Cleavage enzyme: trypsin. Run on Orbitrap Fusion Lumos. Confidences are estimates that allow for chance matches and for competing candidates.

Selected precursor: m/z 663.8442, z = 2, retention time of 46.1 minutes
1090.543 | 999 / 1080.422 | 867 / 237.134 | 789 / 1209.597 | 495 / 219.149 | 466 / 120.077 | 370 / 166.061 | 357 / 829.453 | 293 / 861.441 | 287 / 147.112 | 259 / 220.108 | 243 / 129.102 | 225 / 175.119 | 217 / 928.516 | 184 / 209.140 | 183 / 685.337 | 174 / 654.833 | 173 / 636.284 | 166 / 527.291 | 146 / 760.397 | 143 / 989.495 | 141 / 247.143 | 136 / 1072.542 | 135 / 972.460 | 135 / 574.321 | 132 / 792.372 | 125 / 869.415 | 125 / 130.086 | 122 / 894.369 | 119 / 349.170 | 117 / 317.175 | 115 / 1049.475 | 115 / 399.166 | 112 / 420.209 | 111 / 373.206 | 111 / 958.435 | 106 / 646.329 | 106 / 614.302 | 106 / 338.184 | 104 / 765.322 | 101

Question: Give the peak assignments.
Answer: 1090.543: y9+; 237.134: b2+; 1209.597: y10-H2O+; 861.441: y7+; 147.112: y1+; 129.102: y1-H2O+; 209.140: a2+; 654.833: p-H2O++; 760.397: y6+; 989.495: y8+; 1072.542: y9-H2O+; 972.460: y8-NH3+; 574.321: y5+; 792.372: b7-H2O+; 130.086: y1-NH3+; 1049.475: b9-H2O+; 614.302: y10++; 338.184: b3+

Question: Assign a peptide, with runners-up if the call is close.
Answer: VHTQTWGEQIK, 99%
Probable co-eluting peptide: DPWVSSKPPASR/2 at m/z 663.84, with 175.119: y1+; 399.166: b3+; 527.291: y5+; 829.453: y8+; 928.516: y9+